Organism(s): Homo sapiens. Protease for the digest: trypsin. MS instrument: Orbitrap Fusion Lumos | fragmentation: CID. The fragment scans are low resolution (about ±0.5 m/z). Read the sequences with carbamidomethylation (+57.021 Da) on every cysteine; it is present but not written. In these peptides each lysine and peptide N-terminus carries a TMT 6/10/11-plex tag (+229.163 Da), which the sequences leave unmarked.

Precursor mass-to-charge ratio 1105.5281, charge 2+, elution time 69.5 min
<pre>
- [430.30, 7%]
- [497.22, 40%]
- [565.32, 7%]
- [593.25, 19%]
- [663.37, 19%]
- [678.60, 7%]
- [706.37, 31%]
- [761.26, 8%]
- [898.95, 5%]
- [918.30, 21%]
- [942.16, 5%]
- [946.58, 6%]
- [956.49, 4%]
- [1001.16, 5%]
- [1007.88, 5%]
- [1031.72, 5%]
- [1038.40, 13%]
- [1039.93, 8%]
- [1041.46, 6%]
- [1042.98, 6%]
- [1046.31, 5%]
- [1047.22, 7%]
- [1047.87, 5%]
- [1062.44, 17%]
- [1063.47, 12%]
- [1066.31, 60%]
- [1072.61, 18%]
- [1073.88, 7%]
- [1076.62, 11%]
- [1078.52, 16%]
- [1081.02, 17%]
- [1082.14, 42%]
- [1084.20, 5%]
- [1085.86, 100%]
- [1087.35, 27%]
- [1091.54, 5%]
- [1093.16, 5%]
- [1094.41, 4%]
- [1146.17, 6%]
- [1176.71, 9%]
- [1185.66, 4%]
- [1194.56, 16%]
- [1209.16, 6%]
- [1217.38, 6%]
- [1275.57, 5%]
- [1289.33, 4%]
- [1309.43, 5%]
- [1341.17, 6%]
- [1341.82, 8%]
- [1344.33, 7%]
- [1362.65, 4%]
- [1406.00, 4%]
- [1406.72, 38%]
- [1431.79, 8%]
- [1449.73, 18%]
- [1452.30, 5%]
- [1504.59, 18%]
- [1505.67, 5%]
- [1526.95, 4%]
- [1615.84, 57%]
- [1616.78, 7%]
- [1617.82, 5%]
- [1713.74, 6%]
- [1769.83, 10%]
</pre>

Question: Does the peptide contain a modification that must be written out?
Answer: Yes - phosphorylation on S13.

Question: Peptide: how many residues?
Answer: Its length is 17 residues.

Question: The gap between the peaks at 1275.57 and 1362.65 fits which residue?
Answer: For a gap of 87.08, the match is serine (S), with residue mass 87.03.

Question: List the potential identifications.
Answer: ISYIPDEEVSSPS[Phospho]PPQR, 0.98

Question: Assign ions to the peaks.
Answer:
| m/z | ion |
|---|---|
| 430.30 | b2 |
| 497.22 | y4 |
| 565.32 | a3 |
| 593.25 | b3 |
| 663.37 | y6-H3PO4 |
| 706.37 | b4 |
| 761.26 | y6 |
| 918.30 | y8-NH3 |
| 1176.71 | b8 |
| 1194.56 | y11-H3PO4 |
| 1275.57 | b9 |
| 1309.43 | y12-H3PO4 |
| 1362.65 | b10 |
| 1406.72 | y13-H3PO4 |
| 1431.79 | b11-H2O |
| 1449.73 | b11 |
| 1504.59 | y13 |
| 1505.67 | y13 13C |
| 1615.84 | b13-H3PO4 |
| 1616.78 | b13-H3PO4 13C |
| 1713.74 | b13 |
| 1769.83 | y16-H3PO4 |

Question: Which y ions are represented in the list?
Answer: y4, y6 and y13.

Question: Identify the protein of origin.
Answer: Insulin-like growth factor 2 mRNA-binding protein 2 (IGF2BP2, Q9Y6M1), residues 152 to 168.

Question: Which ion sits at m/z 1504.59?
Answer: m/z: 1504.59 | Ion: y13 | Description: the last 13 residues (PDEEVSSPSPPQR), charge 1+

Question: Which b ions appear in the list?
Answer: b2, b3, b4, b8, b9, b10, b11 and b13.